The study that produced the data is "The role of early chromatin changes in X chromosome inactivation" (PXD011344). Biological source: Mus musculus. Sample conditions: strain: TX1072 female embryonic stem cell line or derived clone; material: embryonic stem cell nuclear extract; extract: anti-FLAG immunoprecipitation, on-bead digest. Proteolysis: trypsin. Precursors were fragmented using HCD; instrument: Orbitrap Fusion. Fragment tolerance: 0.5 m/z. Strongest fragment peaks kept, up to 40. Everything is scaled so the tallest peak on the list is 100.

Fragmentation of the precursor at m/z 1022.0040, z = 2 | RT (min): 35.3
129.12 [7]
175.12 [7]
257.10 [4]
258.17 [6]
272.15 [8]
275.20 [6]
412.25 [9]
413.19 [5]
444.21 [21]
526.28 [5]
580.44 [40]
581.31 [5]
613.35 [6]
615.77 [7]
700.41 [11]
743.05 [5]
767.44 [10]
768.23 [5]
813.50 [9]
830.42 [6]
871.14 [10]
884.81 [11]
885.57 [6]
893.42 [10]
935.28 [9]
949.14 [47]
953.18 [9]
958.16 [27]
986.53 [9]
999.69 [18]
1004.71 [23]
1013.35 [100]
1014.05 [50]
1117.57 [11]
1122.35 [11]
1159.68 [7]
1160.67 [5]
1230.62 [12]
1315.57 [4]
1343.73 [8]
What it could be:
* RATDNGLEEMILSSNHQK	near certain, 99%
Chemical formula: C83H139N27O31S; Theoretical neutral mass: 2041.9851 Da; Precursor mass error: +4.1 ppm; Backbone bonds with an ion: 11 of 17; Protein match: Zinc finger CCCH-type antiviral protein 1 (Zc3hav1, Q3UPF5); Position in protein: 413-430; Species: Mus musculus; Observed mass: 2041.993 Da
Assigned peaks: y(2)-H2O at 257.10; y(2)-NH3 at 258.17; y(2) at 275.20; y(3) at 412.25; b(4) at 444.21; y(4) at 526.28; y(5) at 613.35; b(11)^2 at 615.77; y(6) at 700.41; y(7) at 813.50; y(17)-H2O^2 at 935.28; b(17)^2 at 949.14; b(9) at 986.53; parent-H2O^2 at 1013.35; b(10) at 1117.57; b(11) at 1230.62; y(11) at 1315.57; b(12) at 1343.73